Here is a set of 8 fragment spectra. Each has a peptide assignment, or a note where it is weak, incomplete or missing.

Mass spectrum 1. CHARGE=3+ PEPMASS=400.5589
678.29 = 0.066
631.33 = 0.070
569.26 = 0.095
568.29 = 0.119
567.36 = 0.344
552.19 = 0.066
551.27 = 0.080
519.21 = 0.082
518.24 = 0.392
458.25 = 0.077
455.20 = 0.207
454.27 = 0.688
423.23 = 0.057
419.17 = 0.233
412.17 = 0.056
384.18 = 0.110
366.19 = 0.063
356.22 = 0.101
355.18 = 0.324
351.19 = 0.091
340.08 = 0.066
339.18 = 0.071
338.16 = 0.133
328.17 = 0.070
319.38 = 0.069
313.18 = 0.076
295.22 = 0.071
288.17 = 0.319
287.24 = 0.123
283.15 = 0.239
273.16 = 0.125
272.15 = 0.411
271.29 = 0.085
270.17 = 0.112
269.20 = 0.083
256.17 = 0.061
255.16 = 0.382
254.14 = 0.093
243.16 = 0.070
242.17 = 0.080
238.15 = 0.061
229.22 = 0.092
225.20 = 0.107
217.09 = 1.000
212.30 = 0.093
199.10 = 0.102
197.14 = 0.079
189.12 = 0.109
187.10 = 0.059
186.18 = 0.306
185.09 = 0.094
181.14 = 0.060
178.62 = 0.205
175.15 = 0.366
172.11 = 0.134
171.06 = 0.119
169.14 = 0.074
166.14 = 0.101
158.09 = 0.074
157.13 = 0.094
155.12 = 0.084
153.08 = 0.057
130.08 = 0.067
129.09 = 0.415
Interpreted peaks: y1 +R (175.15); y2 +P (272.15); y3 +M[+15.9949] (419.17); y4 +V (518.24); y5 +I (631.33); b2 +GK (186.18); b3 +T (287.24); b4 +P (384.18); y1-H2O (157.13); y2-H2O (254.14); y2-NH3 (255.16); b2-NH3 (169.14); b3-H2O (269.20); b3-NH3 (270.17); b4-H2O (366.19); b5-H2O (423.23); b5-H2O^2+ (212.30); b6-H2O (551.27); y4 isotope (519.21)
Interpretation: GKTPGQIVM[+15.9949]PR - 0.99
Modified residues: oxidation on M9 | Calculated monoisotopic mass: 1198.6492 Da | Intensity explained: 32% | Protein match: Inosine triphosphate pyrophosphatase (Itpa, D3ZW55) | Residues: 134-144

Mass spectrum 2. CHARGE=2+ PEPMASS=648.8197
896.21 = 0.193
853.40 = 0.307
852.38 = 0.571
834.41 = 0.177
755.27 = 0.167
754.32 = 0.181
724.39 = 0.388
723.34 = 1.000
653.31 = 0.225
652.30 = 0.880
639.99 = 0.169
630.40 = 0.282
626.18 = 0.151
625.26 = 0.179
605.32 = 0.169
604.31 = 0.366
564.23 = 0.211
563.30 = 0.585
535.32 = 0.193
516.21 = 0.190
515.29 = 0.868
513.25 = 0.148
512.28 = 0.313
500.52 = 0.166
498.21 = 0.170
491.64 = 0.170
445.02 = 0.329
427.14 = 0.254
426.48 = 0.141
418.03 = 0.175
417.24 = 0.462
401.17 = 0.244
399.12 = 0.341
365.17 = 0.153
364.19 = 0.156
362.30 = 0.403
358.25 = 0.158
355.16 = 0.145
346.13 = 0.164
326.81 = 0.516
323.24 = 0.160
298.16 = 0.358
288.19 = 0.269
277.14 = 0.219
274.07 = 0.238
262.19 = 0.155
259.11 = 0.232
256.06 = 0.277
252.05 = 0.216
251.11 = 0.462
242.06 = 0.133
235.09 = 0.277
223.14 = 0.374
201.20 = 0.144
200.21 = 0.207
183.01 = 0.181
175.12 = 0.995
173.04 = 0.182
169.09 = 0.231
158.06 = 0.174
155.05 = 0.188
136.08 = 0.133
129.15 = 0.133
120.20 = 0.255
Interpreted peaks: y1 +R (175.12); y2 +L (288.19); y3 +I (401.17); y4 +N (515.29); y5 +H (652.30); y5^2+ (326.81); y6 +A (723.34); y6^2+ (362.30); y7 +E (852.38); b2 +[-17.0265]-QA (183.01); b3 +D (298.16); b4 +F (445.02); b8 (896.21); y1-NH3 (158.06); y4-NH3 (498.21); y7-H2O (834.41); a2 (155.05); b4-H2O or y7^2+ (427.14); precursor-H2O^2+ (639.99); y4 isotope (516.21); y5 isotope (653.31); y6 isotope (724.39); y7 isotope (853.40)
Interpretation: [-17.0265]-QADFEAHNILR - 0.99
Modified residues: ammonia loss on the N-terminus | Calculated monoisotopic mass: 1295.6258 Da | Intensity explained: 50% | Protein match: GMP synthase [glutamine-hydrolyzing] (Gmps, Q4V7C6) | Residues: 590-600

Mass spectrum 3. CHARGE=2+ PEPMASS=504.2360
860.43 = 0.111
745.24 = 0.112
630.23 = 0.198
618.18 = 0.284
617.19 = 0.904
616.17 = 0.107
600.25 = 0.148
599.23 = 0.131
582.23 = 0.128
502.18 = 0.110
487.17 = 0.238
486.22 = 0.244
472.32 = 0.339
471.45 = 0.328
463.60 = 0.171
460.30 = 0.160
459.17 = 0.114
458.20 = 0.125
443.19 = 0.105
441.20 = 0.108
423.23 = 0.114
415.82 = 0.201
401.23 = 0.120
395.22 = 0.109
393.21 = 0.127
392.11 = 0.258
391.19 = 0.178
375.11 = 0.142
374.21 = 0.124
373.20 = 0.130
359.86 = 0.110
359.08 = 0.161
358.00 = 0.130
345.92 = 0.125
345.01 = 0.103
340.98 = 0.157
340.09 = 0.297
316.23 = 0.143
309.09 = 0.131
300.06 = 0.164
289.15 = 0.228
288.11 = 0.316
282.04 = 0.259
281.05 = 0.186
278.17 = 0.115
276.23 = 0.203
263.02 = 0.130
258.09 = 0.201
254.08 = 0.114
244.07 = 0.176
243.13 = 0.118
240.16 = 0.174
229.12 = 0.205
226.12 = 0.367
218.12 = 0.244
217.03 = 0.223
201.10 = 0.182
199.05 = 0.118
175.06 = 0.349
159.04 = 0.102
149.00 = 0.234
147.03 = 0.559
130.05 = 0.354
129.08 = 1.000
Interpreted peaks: y1 +K (147.03); y2 +M (278.17); y3 +N (392.11); y5 +PQ (617.19); y6 +K (745.24); y7 +D (860.43); b2 +M[+15.9949]D (263.02); b3 +K (391.19); b5 +PQ (616.17); y1-H2O (129.08); y3-NH3 (375.11); b3-H2O or y6^2+ (373.20); y5 isotope (618.18)
Interpretation: M[+15.9949]DKPQNMK - 0.99
Modified residues: oxidation on M1 | Calculated monoisotopic mass: 1006.4576 Da | Intensity explained: 30% | Protein match: Calcium-dependent secretion activator 1 (Cadps, Q62717) | Residues: 514-521

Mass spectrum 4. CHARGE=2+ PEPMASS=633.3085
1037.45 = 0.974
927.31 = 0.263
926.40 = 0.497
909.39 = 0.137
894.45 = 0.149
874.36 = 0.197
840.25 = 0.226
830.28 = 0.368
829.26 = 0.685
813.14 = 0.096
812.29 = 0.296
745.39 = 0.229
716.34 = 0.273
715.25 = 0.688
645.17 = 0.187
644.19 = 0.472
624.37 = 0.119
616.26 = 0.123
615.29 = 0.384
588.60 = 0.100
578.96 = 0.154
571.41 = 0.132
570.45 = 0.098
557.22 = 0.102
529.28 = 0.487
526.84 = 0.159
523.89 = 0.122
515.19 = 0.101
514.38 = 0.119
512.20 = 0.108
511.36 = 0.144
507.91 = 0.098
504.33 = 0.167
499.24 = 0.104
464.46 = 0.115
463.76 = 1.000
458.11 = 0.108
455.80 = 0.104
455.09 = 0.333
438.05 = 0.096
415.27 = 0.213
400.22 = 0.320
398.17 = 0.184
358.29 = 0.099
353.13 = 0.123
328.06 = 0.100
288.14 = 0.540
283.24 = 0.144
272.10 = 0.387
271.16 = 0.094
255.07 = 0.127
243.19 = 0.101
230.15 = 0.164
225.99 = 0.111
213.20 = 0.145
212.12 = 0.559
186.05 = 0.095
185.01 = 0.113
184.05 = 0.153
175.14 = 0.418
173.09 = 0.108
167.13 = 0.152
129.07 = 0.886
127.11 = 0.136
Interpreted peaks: y1 +R (175.14); y2 +P (272.10); y3 +K (400.22); y4 +E (529.28); y5 +D (644.19); y6 +A (715.25); y6^2+ (358.29); y7 +N (829.26); y7^2+ (415.27); y8 +P (926.40); y8^2+ (463.76); y2-NH3 (255.07); y7-NH3 (812.29); y8-NH3 (909.39); precursor-H2O^2+ (624.37); y5 isotope (645.17); y6 isotope (716.34); y7-NH3 isotope (813.14); y7 isotope (830.28); y8 isotope (927.31)
Interpretation: [-17.0265]-QDLPNADEKPR - 0.99
Modified residues: ammonia loss on the N-terminus | Calculated monoisotopic mass: 1264.6048 Da | Intensity explained: 45% | Protein match: Heat shock protein 105 kDa (Hsph1, Q66HA8) | Residues: 186-196

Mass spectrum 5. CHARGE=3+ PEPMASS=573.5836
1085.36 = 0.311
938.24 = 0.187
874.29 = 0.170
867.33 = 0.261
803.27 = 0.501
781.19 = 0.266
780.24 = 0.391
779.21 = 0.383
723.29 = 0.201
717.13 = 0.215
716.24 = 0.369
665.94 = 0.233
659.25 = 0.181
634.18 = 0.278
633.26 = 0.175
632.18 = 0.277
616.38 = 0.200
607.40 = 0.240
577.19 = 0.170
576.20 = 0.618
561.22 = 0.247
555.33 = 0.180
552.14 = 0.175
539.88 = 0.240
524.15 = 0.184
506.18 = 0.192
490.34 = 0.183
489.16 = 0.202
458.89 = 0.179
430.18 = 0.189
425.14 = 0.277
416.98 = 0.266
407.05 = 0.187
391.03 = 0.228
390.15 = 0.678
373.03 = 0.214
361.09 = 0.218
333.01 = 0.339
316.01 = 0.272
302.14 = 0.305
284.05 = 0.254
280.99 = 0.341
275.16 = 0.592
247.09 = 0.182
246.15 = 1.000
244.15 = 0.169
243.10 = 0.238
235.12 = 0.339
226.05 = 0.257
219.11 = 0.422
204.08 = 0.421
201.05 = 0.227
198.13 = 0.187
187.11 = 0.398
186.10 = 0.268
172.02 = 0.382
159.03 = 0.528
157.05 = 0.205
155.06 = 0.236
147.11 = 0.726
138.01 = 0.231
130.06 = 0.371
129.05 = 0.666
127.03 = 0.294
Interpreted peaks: y1 +K (147.11); y2 +G (204.08); y3 +A (275.16); y3^2+ (138.01); y4 +D (390.15); y5 +V (489.16); y6 +S (576.20); y7 +M[+15.9949] (723.29); y8 +G (780.24); y9 +S (867.33); y10 +A (938.24); y11 +M[+15.9949] (1085.36); y12^2+ +Q (607.40); b2 +VS (187.11); b3 +D (302.14); b5 +FG (506.18); b6 +Q (634.18); y1-H2O (129.05); y2-H2O (186.10); y9-H2O^2+ (425.14); b3-H2O (284.05); a2 (159.03); y4 isotope (391.03); y6 isotope (577.19)
Interpretation: VSDFGQM[+15.9949]ASGM[+15.9949]SVDAGK - 0.99
Modified residues: oxidation on M7 and oxidation on M11 | Calculated monoisotopic mass: 1717.7287 Da | Intensity explained: 44% | Protein match: Microtubule-associated protein 2 (Map2, P15146) | Residues: 1057-1073

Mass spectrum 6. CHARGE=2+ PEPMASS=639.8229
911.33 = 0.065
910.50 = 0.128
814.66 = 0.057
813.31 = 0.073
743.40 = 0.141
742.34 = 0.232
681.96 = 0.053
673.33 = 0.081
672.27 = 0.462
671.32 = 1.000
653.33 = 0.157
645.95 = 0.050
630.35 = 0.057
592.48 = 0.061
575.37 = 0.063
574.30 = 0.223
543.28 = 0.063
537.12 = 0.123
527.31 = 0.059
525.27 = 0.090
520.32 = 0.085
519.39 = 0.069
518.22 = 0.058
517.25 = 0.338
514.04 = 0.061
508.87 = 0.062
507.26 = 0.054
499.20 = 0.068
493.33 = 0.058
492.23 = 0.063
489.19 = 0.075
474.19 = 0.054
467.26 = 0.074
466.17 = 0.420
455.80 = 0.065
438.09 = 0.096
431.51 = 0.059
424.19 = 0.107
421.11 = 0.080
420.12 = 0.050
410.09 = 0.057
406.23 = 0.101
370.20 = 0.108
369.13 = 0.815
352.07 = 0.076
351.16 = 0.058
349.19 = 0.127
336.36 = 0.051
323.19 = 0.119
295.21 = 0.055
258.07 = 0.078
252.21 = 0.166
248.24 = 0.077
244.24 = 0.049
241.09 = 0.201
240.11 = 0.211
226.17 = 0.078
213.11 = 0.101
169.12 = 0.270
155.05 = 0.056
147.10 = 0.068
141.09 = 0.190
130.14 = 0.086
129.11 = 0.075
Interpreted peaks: y1 +K (147.10); y2 +T (248.24); y3 +T (349.19); y4 +A (420.12); y5 +P (517.25); y6 +G (574.30); y7 +P (671.32); y7^2+ (336.36); y8 +A (742.34); y10 +PA (910.50); y10^2+ (455.80); b2 +[-17.0265]-QE (241.09); b3 +Q (369.13); b4 +P (466.17); b5 +A (537.12); y1-H2O (129.11); y1-NH3 (130.14); y5-H2O (499.20); y7-H2O (653.33); b3-H2O (351.16); b3-NH3 (352.07); a2 (213.11); a4 (438.09); b3 isotope (370.20); b4 isotope (467.26); y5 isotope (518.22); y6 isotope (575.37); y7 isotope (672.27); y8 isotope (743.40); y10 isotope (911.33)
Interpretation: [-17.0265]-QEQPAAPGPATTK - 0.99
Modified residues: ammonia loss on the N-terminus | Calculated monoisotopic mass: 1277.6252 Da | Intensity explained: 66% | Protein match: Cell cycle exit and neuronal differentiation protein 1 (Cend1, Q5FVI4) | Residues: 49-61

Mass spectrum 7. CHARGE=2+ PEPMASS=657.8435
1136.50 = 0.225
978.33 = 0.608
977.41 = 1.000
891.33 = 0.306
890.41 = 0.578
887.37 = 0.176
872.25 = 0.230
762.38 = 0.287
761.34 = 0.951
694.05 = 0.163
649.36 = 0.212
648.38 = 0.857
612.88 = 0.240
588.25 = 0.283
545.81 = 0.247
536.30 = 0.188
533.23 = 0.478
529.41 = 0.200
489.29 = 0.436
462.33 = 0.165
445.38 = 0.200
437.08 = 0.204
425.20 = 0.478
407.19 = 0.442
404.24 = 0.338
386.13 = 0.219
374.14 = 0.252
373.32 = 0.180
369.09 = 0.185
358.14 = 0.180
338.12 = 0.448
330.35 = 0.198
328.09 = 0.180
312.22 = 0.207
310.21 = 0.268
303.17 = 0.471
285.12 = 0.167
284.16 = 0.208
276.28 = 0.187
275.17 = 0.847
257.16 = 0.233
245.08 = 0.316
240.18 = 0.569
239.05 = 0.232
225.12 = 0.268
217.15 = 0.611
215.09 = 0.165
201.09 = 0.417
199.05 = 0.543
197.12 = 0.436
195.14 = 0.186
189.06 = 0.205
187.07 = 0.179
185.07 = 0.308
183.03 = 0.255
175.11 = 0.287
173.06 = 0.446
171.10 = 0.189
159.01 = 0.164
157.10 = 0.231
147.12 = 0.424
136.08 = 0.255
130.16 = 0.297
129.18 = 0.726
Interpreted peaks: y1 +K (147.12); y2 +K (275.17); y3 +E (404.24); y4 +E (533.23); y5 +D (648.38); y6 +L (761.34); y7 +E (890.41); y8 +S (977.41); y8^2+ (489.29); y9^2+ +L (545.81); b2 +[-17.0265]-QL (225.12); b3 +L (338.12); b4 +S (425.20); y2-H2O (257.16); y3-H2O (386.13); b4-H2O (407.19); b5-H2O (536.30); a2 (197.12); a3 (310.21); y6 isotope (762.38); y7 isotope (891.33); y8 isotope (978.33)
Interpretation: [-17.0265]-QLLSELDEEKK - 0.99
Modified residues: ammonia loss on the N-terminus | Calculated monoisotopic mass: 1313.6715 Da | Intensity explained: 48% | Protein match: SH3 domain-containing kinase-binding protein 1 (Sh3kbp1, Q925Q9) | Residues: 680-690

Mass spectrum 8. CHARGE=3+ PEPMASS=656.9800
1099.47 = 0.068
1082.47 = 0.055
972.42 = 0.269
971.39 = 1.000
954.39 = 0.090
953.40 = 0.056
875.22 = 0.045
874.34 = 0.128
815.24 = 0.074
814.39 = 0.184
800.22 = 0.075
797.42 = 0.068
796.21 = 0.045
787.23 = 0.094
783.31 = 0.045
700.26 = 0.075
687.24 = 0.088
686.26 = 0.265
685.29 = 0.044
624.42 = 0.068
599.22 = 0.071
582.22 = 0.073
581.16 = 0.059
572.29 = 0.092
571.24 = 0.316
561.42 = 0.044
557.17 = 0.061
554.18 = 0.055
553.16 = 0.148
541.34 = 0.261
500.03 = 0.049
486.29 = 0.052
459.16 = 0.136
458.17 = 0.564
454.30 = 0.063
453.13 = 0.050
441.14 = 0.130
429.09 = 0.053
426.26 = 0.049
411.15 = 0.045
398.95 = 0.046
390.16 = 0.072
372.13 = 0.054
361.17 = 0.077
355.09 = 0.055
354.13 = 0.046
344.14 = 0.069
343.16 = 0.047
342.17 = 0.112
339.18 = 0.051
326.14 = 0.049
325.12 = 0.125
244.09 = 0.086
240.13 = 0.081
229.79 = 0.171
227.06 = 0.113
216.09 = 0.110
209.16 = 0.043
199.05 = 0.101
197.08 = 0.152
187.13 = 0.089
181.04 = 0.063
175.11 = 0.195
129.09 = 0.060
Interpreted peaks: y1 +R (175.11); y2 +S[+79.9663] (342.17); y3 +G (398.95); y5 +SL (599.22); y6 +S (686.26); b4 (458.17); b4^2+ (229.79); b7 +DTL (787.23); b8 +S (874.34); b9 +P (971.39); b9^2+ (486.29); b11 +AG (1099.47); b17^2+ (814.39); y2-H3PO4 (244.09); y2-NH3 (325.12); y5-H2O (581.16); y5-NH3 (582.22); b2-H2O (240.13); b4-NH3 (441.14); b9-H2O (953.40); b9-NH3 (954.39); b11-NH3 (1082.47); b11-H2O^2+ (541.34); b4 isotope (459.16); y6 isotope (687.24); b8 isotope (875.22); b9 isotope (972.42)
Interpretation: [+42.0106]-KSEADTLSPAGALSSLGS[+79.9663]R - 0.80; K[+42.0106]SEADTLSPAGALSSLGS[+79.9663]R - 0.20
Positional isomers that this scan does not fully resolve.

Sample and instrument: Sample origin: Rattus norvegicus. The instrument was Orbitrap Fusion Lumos. Fragment masses are of low resolution, good to about 0.5 m/z.